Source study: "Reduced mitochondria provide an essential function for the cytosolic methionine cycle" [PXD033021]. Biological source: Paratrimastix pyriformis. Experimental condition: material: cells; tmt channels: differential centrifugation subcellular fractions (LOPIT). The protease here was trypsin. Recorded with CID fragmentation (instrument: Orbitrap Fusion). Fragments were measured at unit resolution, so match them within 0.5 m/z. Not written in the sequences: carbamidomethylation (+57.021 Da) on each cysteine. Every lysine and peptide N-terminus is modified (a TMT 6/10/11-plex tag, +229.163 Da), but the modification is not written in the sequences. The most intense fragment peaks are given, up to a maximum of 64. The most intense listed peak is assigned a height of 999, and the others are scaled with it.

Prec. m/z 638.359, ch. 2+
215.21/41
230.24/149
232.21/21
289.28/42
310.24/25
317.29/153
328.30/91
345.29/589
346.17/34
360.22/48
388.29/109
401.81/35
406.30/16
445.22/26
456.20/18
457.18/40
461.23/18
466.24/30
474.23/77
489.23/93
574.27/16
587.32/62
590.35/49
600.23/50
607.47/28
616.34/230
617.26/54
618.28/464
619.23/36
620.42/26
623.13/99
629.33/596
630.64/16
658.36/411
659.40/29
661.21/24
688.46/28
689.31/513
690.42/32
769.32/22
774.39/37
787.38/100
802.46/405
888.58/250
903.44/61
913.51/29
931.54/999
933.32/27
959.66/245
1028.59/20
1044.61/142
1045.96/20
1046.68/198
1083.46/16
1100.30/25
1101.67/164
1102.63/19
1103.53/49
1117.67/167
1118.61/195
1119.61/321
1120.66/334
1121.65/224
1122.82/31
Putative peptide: SATEAIELGR (confidence 99%)
Calculated mass: 1274.7033 Da
Bonds covered: 9 of 9
Species: Paratrimastix pyriformis
Neutral mass: 1274.703 Da
Residues the ladder does not order: none
Peak assignments: y2-NH3 = 215.21, y2 = 232.21, a1 = 289.28, b1 = 317.29, y3-NH3 = 328.30, y3 = 345.29, a2 = 360.22, b2 = 388.29, y4-NH3 = 457.18, a3 = 461.23, y4 = 474.23, b3 = 489.23, y5 = 587.32, a4 = 590.35, b4-H2O = 600.23, b4 = 618.28, b4 iso1 = 619.23, precursor-H2O²⁺ = 629.33, y6 = 658.36, y6 iso1 = 659.40, b5 = 689.31, b5 iso1 = 690.42, y7-H2O = 769.32, y7 = 787.38, b6 = 802.46, y8 = 888.58, a7 = 903.44, b7-H2O = 913.51, b7 = 931.54, y9 = 959.66, b8 = 1044.61, b9 = 1101.67, b9 iso1 = 1102.63